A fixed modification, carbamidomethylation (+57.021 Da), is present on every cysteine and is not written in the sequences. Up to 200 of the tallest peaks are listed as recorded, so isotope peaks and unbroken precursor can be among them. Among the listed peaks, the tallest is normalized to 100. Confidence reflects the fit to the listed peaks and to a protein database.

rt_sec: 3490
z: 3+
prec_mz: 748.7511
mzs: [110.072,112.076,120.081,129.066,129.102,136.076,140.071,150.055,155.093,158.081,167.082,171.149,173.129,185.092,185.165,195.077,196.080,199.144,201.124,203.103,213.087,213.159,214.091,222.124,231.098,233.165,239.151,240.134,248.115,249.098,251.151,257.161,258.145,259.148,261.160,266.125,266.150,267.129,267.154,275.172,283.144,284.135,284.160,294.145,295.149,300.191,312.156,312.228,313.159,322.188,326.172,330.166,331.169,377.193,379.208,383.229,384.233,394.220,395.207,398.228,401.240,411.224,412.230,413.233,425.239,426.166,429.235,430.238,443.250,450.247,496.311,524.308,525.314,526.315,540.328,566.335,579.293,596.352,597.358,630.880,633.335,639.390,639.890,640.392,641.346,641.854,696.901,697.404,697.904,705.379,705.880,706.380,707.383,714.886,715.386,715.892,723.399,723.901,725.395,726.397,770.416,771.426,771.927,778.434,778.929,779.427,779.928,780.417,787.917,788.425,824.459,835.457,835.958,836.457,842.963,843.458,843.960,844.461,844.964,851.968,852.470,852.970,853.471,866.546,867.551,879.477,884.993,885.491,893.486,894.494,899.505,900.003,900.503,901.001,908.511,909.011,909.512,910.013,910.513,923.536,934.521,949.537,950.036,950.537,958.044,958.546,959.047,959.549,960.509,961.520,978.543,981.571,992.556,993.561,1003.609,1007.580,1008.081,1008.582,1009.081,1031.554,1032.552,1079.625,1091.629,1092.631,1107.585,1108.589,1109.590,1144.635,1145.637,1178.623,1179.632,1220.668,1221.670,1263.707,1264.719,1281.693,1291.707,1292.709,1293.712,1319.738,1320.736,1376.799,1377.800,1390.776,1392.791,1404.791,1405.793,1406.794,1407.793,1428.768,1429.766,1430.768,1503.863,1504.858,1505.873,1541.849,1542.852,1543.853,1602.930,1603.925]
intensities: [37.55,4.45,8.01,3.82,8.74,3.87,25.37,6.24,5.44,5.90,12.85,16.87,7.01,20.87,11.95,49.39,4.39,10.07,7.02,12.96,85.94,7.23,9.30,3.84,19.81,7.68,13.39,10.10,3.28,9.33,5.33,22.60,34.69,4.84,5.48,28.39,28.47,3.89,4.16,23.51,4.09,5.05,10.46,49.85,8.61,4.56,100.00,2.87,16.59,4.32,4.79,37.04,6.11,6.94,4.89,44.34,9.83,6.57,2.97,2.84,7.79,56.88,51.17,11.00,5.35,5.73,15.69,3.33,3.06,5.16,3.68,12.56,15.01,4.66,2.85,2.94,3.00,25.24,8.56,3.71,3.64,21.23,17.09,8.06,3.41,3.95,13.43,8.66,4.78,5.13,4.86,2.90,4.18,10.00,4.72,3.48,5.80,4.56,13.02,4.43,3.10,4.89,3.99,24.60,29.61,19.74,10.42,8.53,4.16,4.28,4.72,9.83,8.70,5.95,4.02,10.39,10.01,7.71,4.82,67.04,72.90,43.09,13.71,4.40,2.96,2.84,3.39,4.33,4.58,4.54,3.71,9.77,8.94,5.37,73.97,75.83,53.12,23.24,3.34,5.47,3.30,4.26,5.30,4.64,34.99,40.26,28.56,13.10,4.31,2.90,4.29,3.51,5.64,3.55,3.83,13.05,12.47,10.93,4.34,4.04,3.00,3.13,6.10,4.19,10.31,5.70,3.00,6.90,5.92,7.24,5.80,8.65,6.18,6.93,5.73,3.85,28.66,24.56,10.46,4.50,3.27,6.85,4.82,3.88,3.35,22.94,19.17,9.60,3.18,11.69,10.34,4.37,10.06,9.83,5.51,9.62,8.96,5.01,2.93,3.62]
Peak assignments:
- imm H, 110.072
- imm F, 120.081
- y1-H2O, 129.102
- imm Y, 136.076
- internal VV-CO, 171.149
- internal TV-CO, 173.129
- internal VI-CO, 185.165
- internal VV, 199.144
- internal TV, 201.124
- a2, 203.103
- b2-H2O, 213.087
- internal VI, 213.159
- b2-H2O 13C, 214.091
- b2, 231.098
- internal IF-CO, 233.165
- internal LH, 251.151
- y2-H2O, 257.161
- y2-NH3, 258.145
- y2-NH3 13C, 259.148
- internal IF, 261.160
- internal HQ, 266.125
- internal HQ 13C, 267.129
- y2, 275.172
- internal TVV, 300.191
- b3-H2O, 312.156
- internal VVI, 312.228
- b3-H2O 13C, 313.159
- internal ALH, 322.188
- b3, 330.166
- b3 13C, 331.169
- internal LHQ, 379.208
- y3-H2O, 394.220
- y3-NH3, 395.207
- a4, 401.240
- b4-H2O, 411.224
- internal FYD, 426.166
- b4, 429.235
- b4 13C, 430.238
- internal ALHQ, 450.247
- b5-H2O, 524.308
- y4, 525.314
- y4 13C, 526.315
- y5, 596.352
- y5 13C, 597.358
- y11-NH3++, 630.880
- y11++, 639.390
- y11++ 13C, 639.890
- y11++ 13C2, 640.392
- y12++, 696.901
- y12++ 13C, 697.404
- y12++ 13C2, 697.904
- y6-H2O, 707.383
- y6, 725.395
- y6 13C, 726.397
- y13++, 778.434
- y13++ 13C, 778.929
- y13++ 13C2, 779.427
- y13++ 13C3, 779.928
- y7, 824.459
- y14-H2O++, 842.963
- y14-NH3++, 843.458
- y14-NH3++ 13C, 843.960
- y14-NH3++ 13C2, 844.461
- y14-NH3++ 13C3, 844.964
- y14++, 851.968
- y14++ 13C, 852.470
- y14++ 13C2, 852.970
- y14++ 13C3, 853.471
- y15-H2O++, 899.505
- y15-NH3++, 900.003
- y15-NH3++ 13C, 900.503
- y15-NH3++ 13C2, 901.001
- y15++, 908.511
- y15++ 13C, 909.011
- y15++ 13C2, 909.512
- y15++ 13C3, 910.013
- y8, 923.536
- y16-NH3++, 949.537
- y16-NH3++ 13C, 950.036
- y16-NH3++ 13C2, 950.537
- y16++, 958.044
- y16++ 13C, 958.546
- y16++ 13C2, 959.047
- y16++ 13C3, 959.549
- y17++, 1007.580
- y17++ 13C, 1008.081
- y17++ 13C2, 1008.582
- y17++ 13C3, 1009.081
- y9, 1079.625
- y12, 1392.791
Potential peptides: {"ETVVIFYDVVRVVEALHQK": "high"}
Modified residues: none; Formula: C104H166N26O29; Calculated monoisotopic mass: 2243.2314 Da; Intensity explained: 63%; Cleavages seen: 14 of 18; Protein match: Serine/threonine-protein kinase 40 (STK40, Q8N2I9); Taxon: Homo sapiens; Observed mass: 2243.231 Da; Stretches of unproven order: E1-T2, L16-H17, Q18-K19

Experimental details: The analysed material came from Homo sapiens. The protease here was trypsin. Peptide fragmentation: HCD.